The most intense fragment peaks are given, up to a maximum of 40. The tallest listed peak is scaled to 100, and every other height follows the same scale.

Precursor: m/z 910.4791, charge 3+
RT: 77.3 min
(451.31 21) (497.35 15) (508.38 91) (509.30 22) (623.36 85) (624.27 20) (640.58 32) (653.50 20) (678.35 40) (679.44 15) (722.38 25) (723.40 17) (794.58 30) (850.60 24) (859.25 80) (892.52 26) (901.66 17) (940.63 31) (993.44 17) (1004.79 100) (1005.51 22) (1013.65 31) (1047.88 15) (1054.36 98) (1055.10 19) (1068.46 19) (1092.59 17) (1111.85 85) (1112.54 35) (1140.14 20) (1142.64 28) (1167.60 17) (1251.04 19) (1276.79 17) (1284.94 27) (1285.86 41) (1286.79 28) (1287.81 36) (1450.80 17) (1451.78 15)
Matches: {"[TMTpro]-EMIPFAVVGSDHEYQVN[Deamidated]GK[TMTpro]": "firm"}
Modifications: a TMTpro tag on the N-terminus, deamidation on N17 and a TMTpro tag on K19; Theoretical neutral mass: 2728.4027 Da; Mass error: +4.7 ppm; Bond coverage: 11 of 18; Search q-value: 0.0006; From protein: Septin-9 (SEPTIN9, Q9UHD8); Position in protein: 493-511; Organism: Homo sapiens; Precursor neutral mass: 2728.415 Da; Order taken from the database: E1-I3, P4-A6, V8-D11
Marked peaks:
451.31  y1
497.35  b6²⁺
508.38  y2
509.30  y2+i
623.36  y3
624.27  y3+i
640.58  y8²⁺
678.35  b3
679.44  b3+i
722.38  y4
794.58  b12²⁺
850.60  y5
859.25  b13²⁺
940.63  b14²⁺
993.44  b6
1004.79  b15²⁺
1013.65  y6
1054.36  b16²⁺
1092.59  b7
1111.85  b17²⁺
1142.64  y7
1450.80  b11
1451.78  b11+i

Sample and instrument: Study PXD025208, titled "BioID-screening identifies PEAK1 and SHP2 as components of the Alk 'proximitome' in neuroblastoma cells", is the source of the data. Species of origin: Homo sapiens. Experimental condition: strain: neuroblastoma cell line expressing inducible ALK-BirA*; material: cells; extract: streptavidin pull-down of biotinylated proteins. The peptides come from proteins digested with trypsin. Acquisition details: instrument Orbitrap Fusion Lumos, fragmentation CID. Fragments were measured at unit resolution, so match them within 0.5 m/z.